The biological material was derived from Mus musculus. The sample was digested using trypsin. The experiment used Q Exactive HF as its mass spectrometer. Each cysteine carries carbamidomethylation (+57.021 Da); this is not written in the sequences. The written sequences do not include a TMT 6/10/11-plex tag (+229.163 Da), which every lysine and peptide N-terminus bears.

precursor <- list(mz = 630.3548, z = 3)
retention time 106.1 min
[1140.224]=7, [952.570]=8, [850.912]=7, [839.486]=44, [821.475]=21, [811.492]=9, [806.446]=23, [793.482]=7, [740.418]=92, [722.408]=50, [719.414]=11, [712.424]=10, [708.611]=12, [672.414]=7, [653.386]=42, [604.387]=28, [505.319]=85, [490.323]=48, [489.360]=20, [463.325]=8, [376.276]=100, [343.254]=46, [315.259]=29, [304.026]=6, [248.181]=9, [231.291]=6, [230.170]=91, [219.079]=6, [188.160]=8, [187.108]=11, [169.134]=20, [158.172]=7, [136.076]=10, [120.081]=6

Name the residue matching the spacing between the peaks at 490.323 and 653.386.
Gap of 163.063 observed, consistent with residue mass 163.063 for tyrosine (Y).

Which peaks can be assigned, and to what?
  376.28 y1 +K
  505.32 y2 +E
  604.39 y3 +V
  719.41 y4 +D
  806.45 y5 +S
  343.25 b1 +L
  490.32 b2 +F
  653.39 b3 +Y
  740.42 b4 +S
  839.49 b5 +V
  952.57 b6 +L
  722.41 b4-H2O
  821.48 b5-H2O
  315.26 a1
  712.42 a4
  811.49 a5
  187.11 internal SV
  219.08 internal MS
  120.08 imm(F)
  136.08 imm(Y)
  230.17 cleaved tag

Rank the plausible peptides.
LFYSVLMSDVEK
Match confidence: 99%

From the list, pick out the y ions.
y1, y2, y3, y4 and y5.

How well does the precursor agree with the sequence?
The deviation from the calculated m/z of 630.3547 is +0.2 ppm.